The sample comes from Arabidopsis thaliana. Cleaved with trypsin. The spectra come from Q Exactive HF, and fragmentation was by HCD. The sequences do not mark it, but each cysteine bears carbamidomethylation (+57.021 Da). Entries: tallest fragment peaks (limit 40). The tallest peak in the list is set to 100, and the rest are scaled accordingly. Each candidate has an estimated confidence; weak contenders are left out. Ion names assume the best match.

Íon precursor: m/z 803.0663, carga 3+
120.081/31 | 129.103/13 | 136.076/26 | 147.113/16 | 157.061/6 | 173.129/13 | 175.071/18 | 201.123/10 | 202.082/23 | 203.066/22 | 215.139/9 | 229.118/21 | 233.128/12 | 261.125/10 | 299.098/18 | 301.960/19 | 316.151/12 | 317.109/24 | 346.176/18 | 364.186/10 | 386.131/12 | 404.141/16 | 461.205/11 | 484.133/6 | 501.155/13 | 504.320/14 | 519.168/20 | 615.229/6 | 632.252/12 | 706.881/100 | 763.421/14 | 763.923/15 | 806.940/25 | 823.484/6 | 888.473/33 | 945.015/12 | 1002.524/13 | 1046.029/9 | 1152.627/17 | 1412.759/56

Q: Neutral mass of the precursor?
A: First m/z − 1.00728, then × 3: 2406.177 Da.

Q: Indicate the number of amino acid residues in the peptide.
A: 20 residues in total.

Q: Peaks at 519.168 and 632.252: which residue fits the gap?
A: Measured gap 113.084 versus residue mass 113.084: a match to leucine or isoleucine (L/I).

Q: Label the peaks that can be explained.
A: 147.11 y1 +K; 504.32 y4 +PFL; 823.48 y6 +YR; 1412.76 y11; 706.88 y11++; 763.42 y12++ +I; 806.94 y13++ +S; 888.47 y14++ +Y; 945.02 y15++ +L; 1002.52 y16++ +D; 203.07 b2 +DS; 317.11 b3 +N; 404.14 b4 +S; 519.17 b5 +D; 632.25 b6 +L; 129.10 y1-H2O; 299.10 b3-H2O; 386.13 b4-H2O; 501.16 b5-H2O; 615.23 b6-NH3; 175.07 a2; 173.13 int SI-CO; 201.12 int SI; 202.08 int SN; 229.12 int DL; 233.13 int PY-CO; 261.13 int PY; 316.15 int SDL; 346.18 int LYS-H2O; 364.19 int LYS; 120.08 immonium F; 136.08 immonium Y; 763.92 y12++ iso1

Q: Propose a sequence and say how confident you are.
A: DSNSDLYSIPYSEIYRPFLK, 99%

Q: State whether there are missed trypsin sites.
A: No missed cleavages.

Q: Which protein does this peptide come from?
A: Nudix hydrolase 3 (NUDT3, Q8L831), residues 381 to 400 (shared; other genes: 2).

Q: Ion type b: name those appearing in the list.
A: b2, b3, b4, b5 and b6.

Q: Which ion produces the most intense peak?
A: You are looking at y11++ at m/z 706.881, which corresponds to the last 11 residues (PYSEIYRPFLK), charge 2+.